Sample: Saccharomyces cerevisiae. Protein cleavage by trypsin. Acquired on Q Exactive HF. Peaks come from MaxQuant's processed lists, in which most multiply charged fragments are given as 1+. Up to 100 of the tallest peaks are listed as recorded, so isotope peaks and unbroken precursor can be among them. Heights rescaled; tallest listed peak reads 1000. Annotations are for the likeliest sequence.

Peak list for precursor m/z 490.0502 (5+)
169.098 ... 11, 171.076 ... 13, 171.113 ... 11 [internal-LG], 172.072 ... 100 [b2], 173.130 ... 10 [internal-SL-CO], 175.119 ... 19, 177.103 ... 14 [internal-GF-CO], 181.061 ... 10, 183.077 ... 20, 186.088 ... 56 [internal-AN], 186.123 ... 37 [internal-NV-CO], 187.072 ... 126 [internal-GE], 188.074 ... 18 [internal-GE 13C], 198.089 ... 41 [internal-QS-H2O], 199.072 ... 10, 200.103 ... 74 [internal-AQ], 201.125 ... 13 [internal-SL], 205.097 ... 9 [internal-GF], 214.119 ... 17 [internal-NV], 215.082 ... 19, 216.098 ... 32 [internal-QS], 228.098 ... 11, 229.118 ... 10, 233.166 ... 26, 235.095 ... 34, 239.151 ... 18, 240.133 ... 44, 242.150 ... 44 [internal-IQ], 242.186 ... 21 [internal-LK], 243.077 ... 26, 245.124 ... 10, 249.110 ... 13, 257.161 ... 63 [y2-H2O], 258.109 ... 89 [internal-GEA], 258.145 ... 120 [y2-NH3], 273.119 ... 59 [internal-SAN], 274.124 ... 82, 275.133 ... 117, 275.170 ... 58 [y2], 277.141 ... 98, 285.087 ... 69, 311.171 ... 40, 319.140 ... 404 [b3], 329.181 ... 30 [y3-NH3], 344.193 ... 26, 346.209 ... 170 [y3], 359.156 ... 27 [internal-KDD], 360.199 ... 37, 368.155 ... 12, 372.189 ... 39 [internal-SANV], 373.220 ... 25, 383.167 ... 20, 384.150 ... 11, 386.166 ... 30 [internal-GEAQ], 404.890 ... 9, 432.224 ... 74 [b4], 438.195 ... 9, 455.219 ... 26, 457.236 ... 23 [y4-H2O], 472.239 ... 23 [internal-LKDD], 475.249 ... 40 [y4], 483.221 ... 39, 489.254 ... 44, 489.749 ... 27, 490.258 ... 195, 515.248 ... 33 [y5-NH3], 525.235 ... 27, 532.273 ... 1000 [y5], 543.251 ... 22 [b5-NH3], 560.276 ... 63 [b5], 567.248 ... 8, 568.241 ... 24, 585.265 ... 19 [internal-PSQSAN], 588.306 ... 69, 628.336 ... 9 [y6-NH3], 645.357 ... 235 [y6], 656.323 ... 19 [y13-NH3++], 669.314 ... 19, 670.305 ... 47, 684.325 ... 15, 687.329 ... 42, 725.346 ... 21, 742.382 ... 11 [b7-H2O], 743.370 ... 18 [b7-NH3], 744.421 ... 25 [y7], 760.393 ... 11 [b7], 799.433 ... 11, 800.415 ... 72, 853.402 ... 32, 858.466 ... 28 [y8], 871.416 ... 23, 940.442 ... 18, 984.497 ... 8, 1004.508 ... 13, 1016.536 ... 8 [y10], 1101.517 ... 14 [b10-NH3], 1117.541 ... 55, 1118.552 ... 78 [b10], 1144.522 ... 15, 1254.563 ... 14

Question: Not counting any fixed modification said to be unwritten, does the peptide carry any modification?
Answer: None to report.

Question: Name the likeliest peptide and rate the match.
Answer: NGFIQSLKDDPSQSANVLGEAQK
Assignment confidence: confident

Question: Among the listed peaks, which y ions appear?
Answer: y2, y3, y4, y5, y6, y7, y8 and y10.

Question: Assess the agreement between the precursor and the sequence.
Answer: Calculated m/z: 490.0500; error: +0.4 ppm.